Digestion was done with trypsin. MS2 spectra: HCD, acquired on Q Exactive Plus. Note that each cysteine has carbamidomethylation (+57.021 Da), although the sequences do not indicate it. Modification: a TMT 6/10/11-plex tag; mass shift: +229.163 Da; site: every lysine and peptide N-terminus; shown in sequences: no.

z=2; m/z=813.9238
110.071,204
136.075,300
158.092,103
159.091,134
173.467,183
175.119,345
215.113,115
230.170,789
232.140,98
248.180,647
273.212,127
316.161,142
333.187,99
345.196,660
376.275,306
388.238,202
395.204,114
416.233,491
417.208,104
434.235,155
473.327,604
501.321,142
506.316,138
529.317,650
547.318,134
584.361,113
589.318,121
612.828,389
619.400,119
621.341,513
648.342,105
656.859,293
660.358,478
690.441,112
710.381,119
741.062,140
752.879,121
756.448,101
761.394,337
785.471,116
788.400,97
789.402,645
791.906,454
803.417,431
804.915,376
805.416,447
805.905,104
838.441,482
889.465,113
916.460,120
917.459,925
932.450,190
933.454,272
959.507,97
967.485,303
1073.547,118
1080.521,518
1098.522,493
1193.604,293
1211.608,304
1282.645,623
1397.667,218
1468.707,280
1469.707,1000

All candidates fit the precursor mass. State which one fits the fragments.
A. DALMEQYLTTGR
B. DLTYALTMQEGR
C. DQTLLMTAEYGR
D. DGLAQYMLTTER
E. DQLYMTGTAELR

A

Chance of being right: 99%
Annotated peaks: y(1) at 175.119, y(2) at 232.140, y(3) at 333.187, y(4) at 434.235, y(5) at 547.318, y(6) at 710.381, y(7) at 838.441, y(8) at 967.485, y(9) at 1098.522, y(10) at 1211.608, y(11) at 1282.645, b(1) at 345.196, b(2) at 416.233, b(3) at 529.317, b(4) at 660.358, b(5) at 789.402, b(6) at 917.459, b(7) at 1080.521, b(8) at 1193.604, y(1)-17 at 158.092, y(2)-17 at 215.113, y(3)-17 at 316.161, y(4)-17 at 417.208, a(2) at 388.238, a(3) at 501.321, a(6) at 889.465, prec-18^2 at 804.915, imm(Y) at 136.075, cleaved tag at 230.170, prec-18^2 M+1 at 805.416